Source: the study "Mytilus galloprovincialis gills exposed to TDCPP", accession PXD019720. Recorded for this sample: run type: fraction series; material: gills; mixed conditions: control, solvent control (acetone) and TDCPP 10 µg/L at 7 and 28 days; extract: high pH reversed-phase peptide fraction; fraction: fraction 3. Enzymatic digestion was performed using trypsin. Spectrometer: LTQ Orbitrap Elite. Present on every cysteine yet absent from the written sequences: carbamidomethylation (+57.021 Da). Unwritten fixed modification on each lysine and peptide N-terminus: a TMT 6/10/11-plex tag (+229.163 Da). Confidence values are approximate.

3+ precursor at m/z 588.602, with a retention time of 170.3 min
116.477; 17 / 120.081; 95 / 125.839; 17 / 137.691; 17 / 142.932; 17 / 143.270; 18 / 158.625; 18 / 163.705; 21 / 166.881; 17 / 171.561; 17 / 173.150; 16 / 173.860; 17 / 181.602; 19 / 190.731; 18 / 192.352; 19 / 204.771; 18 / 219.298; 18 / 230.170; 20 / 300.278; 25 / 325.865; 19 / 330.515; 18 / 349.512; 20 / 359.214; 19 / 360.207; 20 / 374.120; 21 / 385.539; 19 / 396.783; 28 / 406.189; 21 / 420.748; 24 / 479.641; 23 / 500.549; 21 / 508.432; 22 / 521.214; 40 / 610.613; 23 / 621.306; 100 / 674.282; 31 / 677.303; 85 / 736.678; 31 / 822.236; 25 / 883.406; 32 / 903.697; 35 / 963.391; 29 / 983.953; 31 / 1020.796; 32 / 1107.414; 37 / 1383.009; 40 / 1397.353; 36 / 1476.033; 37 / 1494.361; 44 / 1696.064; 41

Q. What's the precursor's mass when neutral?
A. 1762.784 Da = 3 × (m/z − 1.00728).

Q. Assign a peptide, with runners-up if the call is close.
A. {"EFDFDGFGVDACR": "very strong"}

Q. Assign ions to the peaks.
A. 120.081 is immonium F, 230.170 is whole tag, 359.214 is b(1)+, 406.189 is y(3)+, 521.214 is y(4)+, 621.306 is b(3)+, 677.303 is y(6)+, 883.406 is b(5)+

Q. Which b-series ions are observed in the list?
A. b1, b3 and b5.

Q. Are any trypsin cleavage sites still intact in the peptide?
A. Count: 0.